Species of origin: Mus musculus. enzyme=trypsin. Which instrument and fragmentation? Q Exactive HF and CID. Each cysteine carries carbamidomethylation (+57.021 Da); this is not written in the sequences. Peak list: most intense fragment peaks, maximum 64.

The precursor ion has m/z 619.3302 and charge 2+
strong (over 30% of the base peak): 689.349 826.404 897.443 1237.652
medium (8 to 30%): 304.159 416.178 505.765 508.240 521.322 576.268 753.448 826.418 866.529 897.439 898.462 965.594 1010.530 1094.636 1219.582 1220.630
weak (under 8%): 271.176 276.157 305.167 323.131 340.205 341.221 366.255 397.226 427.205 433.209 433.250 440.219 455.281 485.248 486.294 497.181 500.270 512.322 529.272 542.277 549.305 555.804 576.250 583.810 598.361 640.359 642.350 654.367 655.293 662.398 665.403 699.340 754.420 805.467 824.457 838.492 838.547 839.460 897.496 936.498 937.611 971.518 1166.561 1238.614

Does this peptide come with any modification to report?
Yes (methylation on E8).

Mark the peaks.
304.159 = y2; 341.221 = b4; 416.178 = y3-NH3; 433.209 = y3; 440.219 = y7-H2O 2+; 505.765 = y8 2+; 521.322 = a6; 549.305 = b6; 576.268 = y4; 583.810 = y10 2+; 662.398 = b7; 689.349 = y5; 805.467 = b8; 826.404 = y6; 897.443 = y7; 1010.530 = y8; 1237.652 = prec

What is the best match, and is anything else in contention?
AGVLAHLE(me)EER (fairly high)

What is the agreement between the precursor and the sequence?
-0.3 ppm, based on a calculated m/z of 619.3304.

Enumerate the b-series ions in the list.
b4, b6, b7 and b8.